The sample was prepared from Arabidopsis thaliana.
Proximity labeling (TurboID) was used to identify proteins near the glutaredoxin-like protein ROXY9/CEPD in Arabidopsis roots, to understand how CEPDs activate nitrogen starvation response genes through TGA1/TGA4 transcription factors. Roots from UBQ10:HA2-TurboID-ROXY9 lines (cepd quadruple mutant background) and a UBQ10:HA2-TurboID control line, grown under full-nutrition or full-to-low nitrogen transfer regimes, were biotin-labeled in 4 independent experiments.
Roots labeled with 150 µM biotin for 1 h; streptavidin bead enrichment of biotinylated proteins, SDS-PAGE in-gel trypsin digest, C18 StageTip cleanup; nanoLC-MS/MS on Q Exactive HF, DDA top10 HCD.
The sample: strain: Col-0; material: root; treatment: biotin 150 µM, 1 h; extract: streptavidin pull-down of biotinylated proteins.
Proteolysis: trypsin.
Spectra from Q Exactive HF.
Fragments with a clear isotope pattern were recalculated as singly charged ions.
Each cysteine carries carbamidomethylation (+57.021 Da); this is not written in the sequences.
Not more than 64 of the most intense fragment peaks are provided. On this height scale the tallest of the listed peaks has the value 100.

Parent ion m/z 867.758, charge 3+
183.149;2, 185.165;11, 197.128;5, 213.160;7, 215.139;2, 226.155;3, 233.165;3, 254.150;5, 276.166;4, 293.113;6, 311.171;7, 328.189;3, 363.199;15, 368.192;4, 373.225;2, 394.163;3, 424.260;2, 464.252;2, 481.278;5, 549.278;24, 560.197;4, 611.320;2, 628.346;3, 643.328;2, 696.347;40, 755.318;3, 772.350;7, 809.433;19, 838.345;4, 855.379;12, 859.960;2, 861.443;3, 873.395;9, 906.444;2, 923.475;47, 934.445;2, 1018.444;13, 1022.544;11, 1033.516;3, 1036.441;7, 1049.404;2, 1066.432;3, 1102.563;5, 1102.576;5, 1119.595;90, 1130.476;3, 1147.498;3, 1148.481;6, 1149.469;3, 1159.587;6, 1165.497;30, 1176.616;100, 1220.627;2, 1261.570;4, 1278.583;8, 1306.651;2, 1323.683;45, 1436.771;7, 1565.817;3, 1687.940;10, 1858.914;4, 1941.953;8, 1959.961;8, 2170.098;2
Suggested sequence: IVDSNNETYELFGPVNLFWSTR (confidence 99%)
Mods: none
Calculated monoisotopic mass: 2600.2547 Da
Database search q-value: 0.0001
Source protein: Beclin-1-like protein (ATG6, Q9M367)
Species: Arabidopsis thaliana
Peak identities:
183.149;2 "unknown", 185.165;11 "a2", 197.128;5 "PV internal", 213.160;7 "b2", 215.139;2 "unknown", 226.155;3 "unknown", 233.165;3 "unknown", 254.150;5 "GPV internal", 276.166;4 "y2", 293.113;6 "YE internal", 311.171;7 "PVN internal", 328.189;3 "b3", 363.199;15 "y3", 368.192;4 "GPVN internal", 373.225;2 "unknown", 394.163;3 "ETY internal", 424.260;2 "unknown", 464.252;2 "unknown", 481.278;5 "unknown", 549.278;24 "y4", 560.197;4 "unknown", 611.320;2 "unknown", 628.346;3 "unknown", 643.328;2 "unknown", 696.347;40 "y5", 755.318;3 "b7-NH3", 772.350;7 "b7", 809.433;19 "y6", 838.345;4 "unknown", 855.379;12 "b8-H2O", 859.960;2 "unknown", 861.443;3 "unknown", 873.395;9 "b8", 906.444;2 "y7-NH3", 923.475;47 "y7", 934.445;2 "unknown", 1018.444;13 "b9-H2O", 1022.544;11 "y8", 1033.516;3 "unknown", 1036.441;7 "unknown", 1049.404;2 "unknown", 1066.432;3 "unknown", 1102.563;5 "y9-NH3", 1102.576;5 "unknown", 1119.595;90 "y9", 1130.476;3 "unknown", 1147.498;3 "b10-H2O", 1148.481;6 "b10-NH3", 1149.469;3 "unknown", 1159.587;6 "y10-NH3", 1165.497;30 "b10", 1176.616;100 "y10", 1220.627;2 "unknown", 1261.570;4 "unknown", 1278.583;8 "b11", 1306.651;2 "y11-NH3", 1323.683;45 "y11", 1436.771;7 "y12", 1565.817;3 "y13", 1687.940;10 "unknown", 1858.914;4 "unknown", 1941.953;8 "y16-NH3", 1959.961;8 "unknown", 2170.098;2 "unknown"